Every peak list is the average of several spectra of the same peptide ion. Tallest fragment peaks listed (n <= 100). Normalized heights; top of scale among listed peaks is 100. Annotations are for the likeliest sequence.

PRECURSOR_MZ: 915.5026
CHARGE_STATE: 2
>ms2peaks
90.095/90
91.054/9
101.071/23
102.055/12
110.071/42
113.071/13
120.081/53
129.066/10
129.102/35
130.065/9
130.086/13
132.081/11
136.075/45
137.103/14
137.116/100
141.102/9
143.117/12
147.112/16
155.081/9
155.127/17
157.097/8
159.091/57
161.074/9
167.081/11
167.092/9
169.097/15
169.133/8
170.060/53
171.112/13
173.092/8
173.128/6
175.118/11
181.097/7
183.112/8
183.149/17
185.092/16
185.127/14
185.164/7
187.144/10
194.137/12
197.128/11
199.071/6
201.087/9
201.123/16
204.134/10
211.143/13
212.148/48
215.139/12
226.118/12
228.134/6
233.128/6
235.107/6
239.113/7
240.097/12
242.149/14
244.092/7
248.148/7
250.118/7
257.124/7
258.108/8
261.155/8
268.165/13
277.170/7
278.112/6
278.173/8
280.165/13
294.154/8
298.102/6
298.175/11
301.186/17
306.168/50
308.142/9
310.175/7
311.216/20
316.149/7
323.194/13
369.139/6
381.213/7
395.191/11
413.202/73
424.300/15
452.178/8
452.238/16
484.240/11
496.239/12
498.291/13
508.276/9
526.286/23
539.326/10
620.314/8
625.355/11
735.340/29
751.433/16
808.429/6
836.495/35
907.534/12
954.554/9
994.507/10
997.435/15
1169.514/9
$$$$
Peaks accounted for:
  102.055 imm E
  137.116 y1-H2O
  155.127 y1
  159.091 imm W
  194.137 y2-H2O
  212.148 y2
  306.168 b2-NH3
  311.216 y3
  323.194 b2
  424.300 y4
  452.238 b3
  539.326 y5
  836.495 y8
  907.534 y9
  994.507 b9
Proposed peptide: WK(+8.01)EGEATLAPSLDLVGK(+8.01)
Est. probability: 0.99
Also possible: n/a
Modifications: a heavy SILAC label on K2 and a heavy SILAC label on K17
Monoisotopic mass: 1828.9906 Da
Backbone bonds with an ion: 9 of 16
Order not shown by the fragments: W1-K2, G4-L8, P10-L12

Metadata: Sample source (organism): Escherichia coli. Tandem mass spectra were obtained by HCD.